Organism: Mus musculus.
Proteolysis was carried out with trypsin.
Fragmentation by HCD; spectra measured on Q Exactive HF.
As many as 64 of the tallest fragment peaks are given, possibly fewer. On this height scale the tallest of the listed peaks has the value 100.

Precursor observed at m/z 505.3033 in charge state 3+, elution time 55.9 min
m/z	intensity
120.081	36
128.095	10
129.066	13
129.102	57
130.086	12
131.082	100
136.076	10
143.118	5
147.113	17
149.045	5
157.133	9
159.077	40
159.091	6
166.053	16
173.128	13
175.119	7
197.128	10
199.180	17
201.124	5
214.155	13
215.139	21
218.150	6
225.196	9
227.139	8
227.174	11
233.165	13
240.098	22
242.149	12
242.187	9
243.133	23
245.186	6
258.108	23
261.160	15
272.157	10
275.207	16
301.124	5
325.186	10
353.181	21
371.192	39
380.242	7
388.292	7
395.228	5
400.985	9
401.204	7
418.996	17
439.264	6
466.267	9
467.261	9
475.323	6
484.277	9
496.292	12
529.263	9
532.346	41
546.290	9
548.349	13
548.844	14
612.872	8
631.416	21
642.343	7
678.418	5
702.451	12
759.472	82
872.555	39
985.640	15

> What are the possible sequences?
SALEQLLGAVGSLKK - 99%

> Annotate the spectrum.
{"GA internal": 129.066, "y1-H2O": 129.102, "y1-NH3": 130.086, "a2": 131.082, "y1": 147.113, "b2": 159.077, "SL-CO internal": 173.128, "LL-CO internal": 199.180, "SL internal": 201.124, "QL-CO internal": 214.155, "LE-CO internal": 215.139, "LL internal": 227.174, "EQ-H2O internal": 240.098, "QL internal": 242.149, "LK internal": 242.187, "LE internal": 243.133, "EQ internal": 258.108, "b3": 272.157, "y2": 275.207, "LEQ-H2O internal": 353.181, "LEQ internal": 371.192, "y8++": 380.242, "y3": 388.292, "b4": 401.204, "y4": 475.323, "LEQL internal": 484.277, "b5": 529.263, "y5": 532.346, "y11-H2O++": 548.349, "y11-NH3++": 548.844, "y12-H2O++": 612.872, "y6": 631.416, "b6": 642.343, "y13++": 678.418, "y7": 702.451, "y8": 759.472, "y9": 872.555, "y10": 985.640}

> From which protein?
Transmembrane protein 176B (Tmem176b, Q9R1Q6), residues 31 to 45.